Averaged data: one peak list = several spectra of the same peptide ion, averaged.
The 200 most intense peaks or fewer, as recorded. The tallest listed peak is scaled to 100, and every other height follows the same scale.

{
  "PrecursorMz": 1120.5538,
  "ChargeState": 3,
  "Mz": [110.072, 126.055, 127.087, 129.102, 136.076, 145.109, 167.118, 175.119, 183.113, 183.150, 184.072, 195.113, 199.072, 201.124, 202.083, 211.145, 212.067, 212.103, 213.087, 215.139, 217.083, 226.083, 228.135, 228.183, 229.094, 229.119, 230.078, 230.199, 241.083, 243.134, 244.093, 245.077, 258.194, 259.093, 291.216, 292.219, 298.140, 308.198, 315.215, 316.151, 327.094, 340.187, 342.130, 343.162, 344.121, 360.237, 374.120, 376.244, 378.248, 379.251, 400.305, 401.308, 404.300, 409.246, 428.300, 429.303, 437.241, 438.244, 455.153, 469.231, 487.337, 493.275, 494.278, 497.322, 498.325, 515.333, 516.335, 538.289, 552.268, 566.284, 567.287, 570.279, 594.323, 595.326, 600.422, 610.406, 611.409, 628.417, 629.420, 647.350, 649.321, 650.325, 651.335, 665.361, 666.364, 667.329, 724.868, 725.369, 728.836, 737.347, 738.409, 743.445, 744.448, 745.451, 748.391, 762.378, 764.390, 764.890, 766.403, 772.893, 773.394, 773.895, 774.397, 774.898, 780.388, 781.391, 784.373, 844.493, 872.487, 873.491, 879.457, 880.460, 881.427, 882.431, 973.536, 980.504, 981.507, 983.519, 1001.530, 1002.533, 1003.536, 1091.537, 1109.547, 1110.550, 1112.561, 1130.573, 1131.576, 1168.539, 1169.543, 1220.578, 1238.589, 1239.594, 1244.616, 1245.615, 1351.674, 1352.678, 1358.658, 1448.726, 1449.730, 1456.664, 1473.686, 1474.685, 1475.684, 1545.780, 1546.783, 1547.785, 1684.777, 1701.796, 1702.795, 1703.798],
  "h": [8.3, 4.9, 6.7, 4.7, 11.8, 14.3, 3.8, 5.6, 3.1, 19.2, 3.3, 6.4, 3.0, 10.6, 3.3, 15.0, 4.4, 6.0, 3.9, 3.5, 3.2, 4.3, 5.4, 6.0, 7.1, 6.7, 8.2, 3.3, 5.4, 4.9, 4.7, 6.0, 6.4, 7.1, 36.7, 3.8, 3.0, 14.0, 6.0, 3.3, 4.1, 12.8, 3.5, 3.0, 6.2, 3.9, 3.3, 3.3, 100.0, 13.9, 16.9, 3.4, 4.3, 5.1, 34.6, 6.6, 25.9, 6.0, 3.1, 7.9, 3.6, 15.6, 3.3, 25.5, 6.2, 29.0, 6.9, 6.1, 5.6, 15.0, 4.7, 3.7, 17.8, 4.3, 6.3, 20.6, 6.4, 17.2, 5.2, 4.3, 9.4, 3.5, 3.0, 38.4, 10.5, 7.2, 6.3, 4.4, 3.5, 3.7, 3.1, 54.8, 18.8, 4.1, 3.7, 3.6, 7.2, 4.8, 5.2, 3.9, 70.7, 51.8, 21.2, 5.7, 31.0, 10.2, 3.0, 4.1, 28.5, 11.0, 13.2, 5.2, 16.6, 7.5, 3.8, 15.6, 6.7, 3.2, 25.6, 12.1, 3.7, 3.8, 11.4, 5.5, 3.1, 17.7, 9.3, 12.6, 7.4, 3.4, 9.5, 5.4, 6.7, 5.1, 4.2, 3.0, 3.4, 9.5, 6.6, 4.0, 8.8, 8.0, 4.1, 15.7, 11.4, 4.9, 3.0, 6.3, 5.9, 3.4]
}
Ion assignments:
y1	291.216
y2	378.248
y3	493.275
y4	594.323
y5	665.361
y6	780.388
y7	879.457
y8	980.504
y9	1109.547
y10	1238.589
y11	1351.674
y12	1448.726
y12²⁺	724.868
y13	1545.780
y13²⁺	773.394
b1	258.194
b2	315.215
b3	428.300
b4	515.333
b5	628.417
b6	743.445
b7	872.487
b8	1001.530
b9	1130.573
b10	1244.616
b11	1358.658
b12	1473.686
b14	1701.796
y2-H2O	360.237
y5-H2O	647.350
y6-H2O	762.378
y9-H2O	1091.537
y10-H2O	1220.578
y13-H2O²⁺	764.390
b4-H2O	497.322
b5-H2O	610.406
b8-H2O	983.519
b9-H2O	1112.561
b12-NH3	1456.664
b14-NH3	1684.777
a1	230.199
a3	400.305
a4	487.337
a5	600.422
a7	844.493
a8	973.536
int PP-CO	167.118
int LS-H2O	183.113
int LP-CO	183.150
int PP	195.113
int TD-H2O	199.072
int LS	201.124
int ND-CO	202.083
int LP	211.145
int LE-CO	215.139
int TD	217.083
int EN-H2O	226.083
int NN	229.094
int ID	229.119
int ND	230.078
int EE-H2O	241.083
int LE	243.134
int EN	244.093
int DE	245.077
int EE	259.093
int SID-H2O	298.140
int LPP	308.198
int SID	316.151
int PLE	340.187
int NDI	343.162
int NND	344.121
int DEE	374.120
int PPLE	437.241
int PLEE	469.231
int PPLEE	566.284
int PLEET	570.279
int PPLEET	667.329
whole tag	145.109
y1 13C	292.219
y2 13C	379.251
a3 13C	401.308
b3 13C	429.303
int PPLE 13C	438.244
y3 13C	494.278
b4-H2O 13C	498.325
b4 13C	516.335
int PPLEE 13C	567.287
y4 13C	595.326
b5-H2O 13C	611.409
b5 13C	629.420
y5 13C	666.364
y12²⁺ 13C	725.369
b6 13C	744.448
b6 13C2	745.451
y13-H2O²⁺ 13C	764.890
y13²⁺ 13C	773.895
y13²⁺ 13C2	774.397
y13²⁺ 13C3	774.898
y6 13C	781.391
b7 13C	873.491
y7 13C	880.460
y8 13C	981.507
b8 13C	1002.533
b8 13C2	1003.536
y9 13C	1110.550
b9 13C	1131.576
y10 13C	1239.594
b10 13C	1245.615
y11 13C	1352.678
y12 13C	1449.730
b12 13C	1474.685
b12 13C2	1475.684
y13 13C	1546.783
y13 13C2	1547.785
b14 13C	1702.795
b14 13C2	1703.798
ID: (itraq4)-LGLSIDEEENNDIDLPPLEETVDATDSK(itraq4), 99%
Formula: C137[13C]6H231N33[15N]2O57; Residues the ladder does not order: I13-D14

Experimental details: Sample organism: Plasmodium falciparum. These are HCD spectra.